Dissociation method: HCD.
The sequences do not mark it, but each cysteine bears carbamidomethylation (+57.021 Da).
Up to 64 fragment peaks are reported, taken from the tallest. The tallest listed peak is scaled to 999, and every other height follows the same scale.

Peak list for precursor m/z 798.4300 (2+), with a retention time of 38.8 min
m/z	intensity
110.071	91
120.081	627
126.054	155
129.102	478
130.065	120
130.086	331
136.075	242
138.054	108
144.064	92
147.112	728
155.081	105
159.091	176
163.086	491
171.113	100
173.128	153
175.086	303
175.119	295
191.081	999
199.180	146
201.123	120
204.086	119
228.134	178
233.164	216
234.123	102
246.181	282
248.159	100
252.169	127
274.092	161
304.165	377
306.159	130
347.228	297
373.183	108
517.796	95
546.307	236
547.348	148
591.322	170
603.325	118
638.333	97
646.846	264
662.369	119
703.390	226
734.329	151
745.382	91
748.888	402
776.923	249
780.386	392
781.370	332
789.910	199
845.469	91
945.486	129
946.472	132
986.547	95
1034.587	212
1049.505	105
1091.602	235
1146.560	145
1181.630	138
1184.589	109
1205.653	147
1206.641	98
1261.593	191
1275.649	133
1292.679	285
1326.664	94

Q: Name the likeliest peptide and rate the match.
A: (+43.01)-FISNGPFKDTVTVK [strong, 90%]

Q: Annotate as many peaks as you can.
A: 191.081 is b1, 147.112 is y1, 120.081 is F immonium, 163.086 is a1, 129.102 is y1-18, 304.165 is b2, 130.086 is y1-17, 347.228 is y3, 1292.679 is y12, 246.181 is y2, 646.846 is y12^2, 546.307 is y10^2, 1091.602 is y10, 703.390 is y13^2, 1034.587 is y9, 789.910 is p-17^2, 173.128 is internal-IS-28, 547.348 is y5, 1205.653 is y11, 1275.649 is y12-17, 201.123 is internal-IS, 662.369 is y6, 603.325 is y11^2, 373.183 is b3-18, 1049.505 is b9, 155.081 is internal-GP, 638.333 is y12-17^2, 517.796 is y9^2

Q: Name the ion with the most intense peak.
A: The peak at m/z 191.081 is assigned to b1, which represents the first residue (F), charge 1+.

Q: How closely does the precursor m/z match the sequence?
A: The computed m/z is 798.4250; the error is therefore +6.2 ppm.

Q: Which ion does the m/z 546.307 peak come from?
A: The peak at m/z 546.307 is y10^2: the last 10 residues (GPFKDTVTVK), charge 2+.

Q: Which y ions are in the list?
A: y1, y2, y3, y5, y6, y9, y10, y11, y12 and y13.